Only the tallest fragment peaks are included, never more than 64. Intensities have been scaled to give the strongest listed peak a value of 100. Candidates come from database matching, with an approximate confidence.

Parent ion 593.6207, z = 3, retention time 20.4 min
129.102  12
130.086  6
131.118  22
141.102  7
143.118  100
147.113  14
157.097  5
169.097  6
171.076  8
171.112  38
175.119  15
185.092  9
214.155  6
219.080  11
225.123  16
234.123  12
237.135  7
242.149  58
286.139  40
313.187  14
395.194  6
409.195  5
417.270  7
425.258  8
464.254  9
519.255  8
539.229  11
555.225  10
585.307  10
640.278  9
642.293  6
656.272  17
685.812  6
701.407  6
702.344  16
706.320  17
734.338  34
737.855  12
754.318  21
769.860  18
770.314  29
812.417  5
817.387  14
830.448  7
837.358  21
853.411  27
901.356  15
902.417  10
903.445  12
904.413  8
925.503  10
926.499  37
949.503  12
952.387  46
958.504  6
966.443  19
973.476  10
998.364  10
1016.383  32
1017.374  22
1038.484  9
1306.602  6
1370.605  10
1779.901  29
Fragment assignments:
175.12,y1
214.16,a2
225.12,b2-17
242.15,b2
313.19,b3
519.26,y9(2+)
853.41,b10-17
966.44,y8
What it could be:
1. LQAPSSGTAGGM(+15.99)ESWKR, 0.90
Modified residues: oxidation on M12 | Molecular formula: C74H119N23O26S | Theoretical neutral mass: 1777.8417 Da | Error: -0.8 ppm | Cleavages seen: 5 of 16 | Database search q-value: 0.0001
Apparently also in the isolation window: GLDMNTC(+57.02)TM(+15.99)K, charge 2, m/z 593.75; its peaks: y1 147.11, b2 171.11, b3 286.14, y3 395.19, y4 555.23, y5 656.27, y6 770.31, y7 901.36, y8 1016.38

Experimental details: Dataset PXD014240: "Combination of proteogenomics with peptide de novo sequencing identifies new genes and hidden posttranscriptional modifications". The sample was obtained from Sordaria macrospora. Recorded for this sample: strain: R19027 (wild type); genotype: wild type; genome: PRJNA391581; material: mycelium; time: 7 days; medium: BMM liquid medium; method: trypsin digestion, pH 8. Digestion: trypsin.